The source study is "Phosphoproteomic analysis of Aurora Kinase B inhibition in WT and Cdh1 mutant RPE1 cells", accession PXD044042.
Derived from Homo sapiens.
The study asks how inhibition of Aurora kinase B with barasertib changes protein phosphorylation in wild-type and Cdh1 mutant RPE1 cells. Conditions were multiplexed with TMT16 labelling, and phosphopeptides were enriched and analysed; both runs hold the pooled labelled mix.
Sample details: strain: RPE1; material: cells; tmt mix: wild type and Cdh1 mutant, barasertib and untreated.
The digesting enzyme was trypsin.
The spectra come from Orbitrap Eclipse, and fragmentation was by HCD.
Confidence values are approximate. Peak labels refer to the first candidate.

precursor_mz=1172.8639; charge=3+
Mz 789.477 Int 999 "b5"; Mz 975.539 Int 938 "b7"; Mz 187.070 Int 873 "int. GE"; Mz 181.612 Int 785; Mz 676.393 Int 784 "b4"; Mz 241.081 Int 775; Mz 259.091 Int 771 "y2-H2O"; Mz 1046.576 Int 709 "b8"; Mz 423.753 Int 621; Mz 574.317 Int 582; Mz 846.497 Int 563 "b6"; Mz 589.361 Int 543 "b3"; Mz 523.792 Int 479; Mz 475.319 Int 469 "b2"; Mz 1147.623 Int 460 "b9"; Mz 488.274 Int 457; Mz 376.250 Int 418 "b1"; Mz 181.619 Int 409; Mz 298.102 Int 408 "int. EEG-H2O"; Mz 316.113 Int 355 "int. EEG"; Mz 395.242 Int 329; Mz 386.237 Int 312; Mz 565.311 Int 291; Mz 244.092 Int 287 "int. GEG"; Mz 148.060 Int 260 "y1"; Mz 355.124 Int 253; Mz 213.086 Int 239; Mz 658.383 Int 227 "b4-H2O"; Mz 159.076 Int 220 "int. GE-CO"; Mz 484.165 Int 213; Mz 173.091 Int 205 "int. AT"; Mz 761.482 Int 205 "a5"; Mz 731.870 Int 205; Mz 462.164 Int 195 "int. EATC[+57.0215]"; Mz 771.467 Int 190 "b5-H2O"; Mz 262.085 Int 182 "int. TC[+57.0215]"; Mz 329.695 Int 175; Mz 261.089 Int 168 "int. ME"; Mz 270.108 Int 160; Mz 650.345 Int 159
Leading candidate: [+304.2071]-AVNSLGEATC[+57.0215]TAELIVETMEEGEGEGEEEE (0.90)
Precursor mass error: +2.4 ppm | Backbone bonds with an ion: 10 of 29 | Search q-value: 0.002 | Observed mass: 3515.570 Da | Peptide ends: one end was not made by the enzyme | Order not shown by the fragments: C10-E29